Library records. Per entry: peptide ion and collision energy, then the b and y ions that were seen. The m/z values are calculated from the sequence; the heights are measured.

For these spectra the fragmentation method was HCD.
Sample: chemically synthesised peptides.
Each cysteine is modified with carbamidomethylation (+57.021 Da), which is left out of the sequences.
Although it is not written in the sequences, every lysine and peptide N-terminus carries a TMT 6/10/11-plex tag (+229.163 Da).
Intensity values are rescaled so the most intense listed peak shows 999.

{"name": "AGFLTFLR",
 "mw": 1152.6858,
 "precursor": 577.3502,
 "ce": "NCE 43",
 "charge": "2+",
 "masses": [175.119, 288.203, 301.207, 358.229, 435.271, 505.297, 536.319, 618.381, 649.403, 719.429, 796.472, 853.493, 866.497],
 "heights": [999, 100, 170, 200, 90, 539, 60, 360, 30, 340, 20, 90, 80],
 "ion": ["y1", "y2", "b1", "b2", "y3", "b3", "y4", "b4", "y5", "b5", "y6", "y7", "b6"]}

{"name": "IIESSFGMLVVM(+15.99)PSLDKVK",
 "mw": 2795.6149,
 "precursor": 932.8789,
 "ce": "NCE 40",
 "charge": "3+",
 "masses": [343.254, 376.276, 416.805, 456.338, 474.318, 475.344, 530.860, 574.376, 585.381, 622.903, 672.413, 696.420, 759.445, 832.602, 906.513, 947.629, 963.535, 1060.713, 1094.575, 1147.745, 1207.659, 1244.798, 1306.728, 1391.833, 1405.796],
 "heights": [350, 290, 240, 200, 20, 130, 40, 10, 250, 270, 170, 30, 310, 280, 150, 110, 999, 60, 759, 80, 380, 490, 170, 10, 40],
 "ion": ["b1", "y1", "y3++", "b2", "y4++", "y2", "y5++", "y6++", "b3", "y7++", "b4", "y8++", "b5", "y3", "b6", "y4", "b7", "y5", "b8", "y6", "b9", "y7", "b10", "y8", "b11"]}

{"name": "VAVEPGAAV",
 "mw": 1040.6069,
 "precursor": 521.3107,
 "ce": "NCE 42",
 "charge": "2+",
 "masses": [118.086, 189.123, 329.239, 400.276, 414.235, 499.344, 628.387, 725.440, 782.461, 853.498],
 "heights": [210, 230, 280, 579, 30, 649, 999, 50, 380, 60],
 "ion": ["y1", "y2", "b1", "b2", "y5", "b3", "b4", "b5", "b6", "b7"]}

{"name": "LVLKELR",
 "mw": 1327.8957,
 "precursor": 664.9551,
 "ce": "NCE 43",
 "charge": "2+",
 "masses": [175.119, 288.203, 343.254, 387.755, 417.246, 442.323, 456.836, 493.832, 521.357, 555.407, 577.899, 774.503, 887.588, 912.665, 986.656, 1041.707],
 "heights": [879, 999, 999, 20, 90, 769, 110, 30, 200, 340, 70, 60, 180, 80, 160, 80],
 "ion": ["y1", "y2", "b1", "y4++", "y3", "b2", "b4++", "y6++", "b5++", "b3", "b6++", "y4", "y5", "b4", "y6", "b5"]}

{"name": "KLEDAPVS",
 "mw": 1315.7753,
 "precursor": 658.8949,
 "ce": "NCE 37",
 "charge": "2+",
 "masses": [205.118, 302.171, 373.208, 472.794, 508.313, 556.839, 587.428, 606.374, 700.512, 829.555, 944.582, 1015.619],
 "heights": [20, 110, 10, 999, 370, 370, 40, 170, 10, 20, 180, 80],
 "ion": ["y2", "y3", "y4", "b4++", "b5++", "b6++", "b1", "b7++", "b2", "b3", "b4", "b5"]}

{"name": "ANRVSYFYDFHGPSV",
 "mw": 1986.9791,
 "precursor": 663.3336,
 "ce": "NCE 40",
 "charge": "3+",
 "masses": [205.118, 286.179, 301.207, 302.171, 359.193, 379.230, 415.250, 460.761, 496.251, 534.295, 615.827, 643.320, 673.341, 746.875, 843.915, 920.515, 1067.583, 1345.674, 1492.742],
 "heights": [60, 30, 20, 110, 30, 10, 20, 30, 30, 70, 40, 10, 999, 130, 10, 10, 20, 140, 10],
 "ion": ["y2", "b3++", "b1", "y3", "y4", "b5++", "b2", "b6++", "y5", "b7++", "b8++", "y6", "b9++", "b10++", "b12++", "b6", "b7", "b9", "b10"]}

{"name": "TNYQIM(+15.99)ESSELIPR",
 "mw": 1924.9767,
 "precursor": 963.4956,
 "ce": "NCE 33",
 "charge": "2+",
 "masses": [175.119, 272.172, 331.218, 385.256, 401.227, 445.261, 498.340, 608.324, 627.382, 714.414, 736.383, 801.446, 849.467, 930.489, 996.502, 1077.525, 1125.545, 1190.609],
 "heights": [240, 999, 539, 220, 40, 549, 609, 490, 70, 120, 939, 460, 709, 300, 70, 70, 70, 90],
 "ion": ["y1", "y2", "b1", "y3", "y7++", "b2", "y4", "b3", "y5", "y6", "b4", "y7", "b5", "y8", "b6", "y9", "b7", "y10"]}

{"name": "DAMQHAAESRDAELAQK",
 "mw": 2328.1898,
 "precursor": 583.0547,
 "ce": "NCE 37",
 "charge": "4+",
 "masses": [345.197, 376.276, 406.700, 416.234, 442.218, 477.737, 504.334, 547.275, 575.371, 623.851, 675.333, 688.456, 721.338, 723.891, 759.410, 812.392, 821.378, 827.939, 883.429, 888.535, 1003.562],
 "heights": [410, 490, 130, 999, 90, 30, 270, 929, 300, 170, 879, 130, 60, 160, 220, 80, 80, 30, 40, 80, 30],
 "ion": ["b1", "y1", "b5++", "b2", "b6++", "b7++", "y2", "b3", "y3", "y9++", "b4", "y4", "b11++", "y11++", "y12++", "b5", "b13++", "y13++", "b6", "y6", "y7"]}

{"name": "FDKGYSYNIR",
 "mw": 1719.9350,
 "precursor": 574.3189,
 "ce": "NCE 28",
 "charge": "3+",
 "masses": [175.119, 288.203, 377.239, 402.246, 425.265, 453.776, 492.266, 535.308, 565.309, 578.824, 615.346, 652.341, 660.355, 672.859, 717.377, 773.919, 872.426],
 "heights": [769, 60, 90, 40, 170, 90, 539, 310, 100, 430, 999, 70, 240, 170, 899, 480, 60],
 "ion": ["y1", "y2", "b1", "y3", "b3++", "b4++", "b2", "b5++", "y4", "b6++", "y8++", "y5", "b7++", "y9++", "b8++", "b9++", "y7"]}